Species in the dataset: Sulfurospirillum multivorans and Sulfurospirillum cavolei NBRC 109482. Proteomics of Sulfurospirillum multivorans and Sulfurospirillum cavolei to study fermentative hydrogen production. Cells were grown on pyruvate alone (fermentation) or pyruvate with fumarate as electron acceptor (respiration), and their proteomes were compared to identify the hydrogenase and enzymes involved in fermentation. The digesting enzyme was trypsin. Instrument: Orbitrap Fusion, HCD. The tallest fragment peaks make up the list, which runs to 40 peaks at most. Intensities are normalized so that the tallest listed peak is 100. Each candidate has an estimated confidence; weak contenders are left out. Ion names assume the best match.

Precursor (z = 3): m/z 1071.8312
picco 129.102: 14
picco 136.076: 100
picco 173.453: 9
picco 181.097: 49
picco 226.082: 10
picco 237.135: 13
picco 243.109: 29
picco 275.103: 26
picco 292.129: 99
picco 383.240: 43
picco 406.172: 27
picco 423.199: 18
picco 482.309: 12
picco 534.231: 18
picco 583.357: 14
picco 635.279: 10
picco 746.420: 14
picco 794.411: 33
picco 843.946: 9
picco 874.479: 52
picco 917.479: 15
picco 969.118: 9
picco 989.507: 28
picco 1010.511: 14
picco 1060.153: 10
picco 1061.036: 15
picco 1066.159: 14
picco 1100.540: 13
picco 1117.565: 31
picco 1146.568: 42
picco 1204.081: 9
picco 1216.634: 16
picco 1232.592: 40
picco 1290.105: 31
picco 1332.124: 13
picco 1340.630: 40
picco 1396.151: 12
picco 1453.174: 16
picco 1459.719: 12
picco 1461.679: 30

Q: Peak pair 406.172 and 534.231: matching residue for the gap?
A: The gap equals 128.059 and corresponds to glutamine (Q), which has a residue mass of 128.059.

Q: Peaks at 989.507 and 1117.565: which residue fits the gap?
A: Taking the difference yields 128.058, in agreement with glutamine (Q), residue mass 128.059.

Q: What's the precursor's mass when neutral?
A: By the relation M = (m/z − 1.00728) × 3, M is 3212.472 Da.

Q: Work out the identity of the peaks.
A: 383.240: y3, 482.309: y4, 583.357: y5, 746.420: y6, 874.479: y8, 989.507: y9, 1117.565: y10, 1216.634: y11, 1459.719: y13, 794.411: y14^2, 843.946: y15^2, 917.479: y16^2, 1010.511: y18^2, 1061.036: y19^2, 1146.568: y21^2, 1204.081: y22^2, 1232.592: y23^2, 1290.105: y24^2, 1340.630: y25^2, 1461.679: y27^2, 292.129: b2, 406.172: b3, 534.231: b4, 635.279: b5, 129.102: y1-H2O, 1100.540: y10-NH3, 1332.124: y25-NH3^2, 1396.151: y26-NH3^2, 1453.174: y27-NH3^2, 275.103: b2-NH3, 1066.159: precursor-NH3^3, 237.135: int VH, 243.109: int QN, 136.076: immonium Y

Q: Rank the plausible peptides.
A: YQNQTDGDGNTGEFVKDQVQDGAYTVHVK
P(correct): 0.99